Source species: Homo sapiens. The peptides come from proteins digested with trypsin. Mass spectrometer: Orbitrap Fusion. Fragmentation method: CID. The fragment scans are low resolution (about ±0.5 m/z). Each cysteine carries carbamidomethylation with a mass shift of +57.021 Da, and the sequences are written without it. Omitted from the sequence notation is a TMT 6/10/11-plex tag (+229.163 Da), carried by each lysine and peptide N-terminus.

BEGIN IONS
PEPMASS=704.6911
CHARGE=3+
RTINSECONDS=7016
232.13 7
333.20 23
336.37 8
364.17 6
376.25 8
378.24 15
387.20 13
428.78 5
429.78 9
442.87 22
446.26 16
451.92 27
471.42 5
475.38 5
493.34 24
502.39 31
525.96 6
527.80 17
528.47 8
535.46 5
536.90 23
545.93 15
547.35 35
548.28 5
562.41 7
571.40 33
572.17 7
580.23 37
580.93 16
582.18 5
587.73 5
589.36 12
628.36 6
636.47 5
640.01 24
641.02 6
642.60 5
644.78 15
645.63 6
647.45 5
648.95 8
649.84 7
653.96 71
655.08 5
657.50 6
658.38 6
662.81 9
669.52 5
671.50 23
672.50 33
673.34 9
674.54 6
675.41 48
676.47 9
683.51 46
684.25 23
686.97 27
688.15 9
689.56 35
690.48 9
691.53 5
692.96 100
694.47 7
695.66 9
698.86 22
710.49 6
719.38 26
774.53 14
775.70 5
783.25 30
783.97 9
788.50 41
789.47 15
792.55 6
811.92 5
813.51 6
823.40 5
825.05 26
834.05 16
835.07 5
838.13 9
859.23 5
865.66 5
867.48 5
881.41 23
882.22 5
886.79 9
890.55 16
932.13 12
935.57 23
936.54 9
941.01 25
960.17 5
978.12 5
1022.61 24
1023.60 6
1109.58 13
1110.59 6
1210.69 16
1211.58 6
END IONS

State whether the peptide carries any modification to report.
No.

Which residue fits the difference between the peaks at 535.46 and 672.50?
The gap is 137.04, which matches histidine (H), residue mass 137.06.

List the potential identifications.
MSSHTETSSFLQTLTGR
How sure: 99%

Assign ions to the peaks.
232.13: y(2), 333.20: y(3), 446.26: y(4), 547.35: y(5), 675.41: y(6), 788.50: y(7), 935.57: y(8), 1022.61: y(9), 1109.58: y(10), 1210.69: y(11), 535.46: b(3), 672.50: b(4), 387.20: b(5) 2+, 451.92: b(6) 2+, 502.39: b(7) 2+, 545.93: b(8) 2+, 589.36: b(9) 2+, 662.81: b(10) 2+, 719.38: b(11) 2+, 834.05: b(13) 2+, 890.55: b(14) 2+, 941.01: b(15) 2+, 657.50: y(6)-H2O, 658.38: y(6)-NH3, 536.90: b(8)-H2O 2+, 580.23: b(9)-H2O 2+, 653.96: b(10)-H2O 2+, 774.53: b(12)-H2O 2+, 825.05: b(13)-H2O 2+, 932.13: b(15)-H2O 2+, 698.86: prec-H2O 3+, 548.28: y(5) isotope, 673.34: b(4) isotope, 676.47: y(6) isotope, 936.54: y(8) isotope, 1023.60: y(9) isotope, 1110.59: y(10) isotope, 1211.58: y(11) isotope

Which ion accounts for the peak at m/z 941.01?
m/z 941.01 = b(15) 2+; the first 15 residues (MSSHTETSSFLQTLT), charge 2+.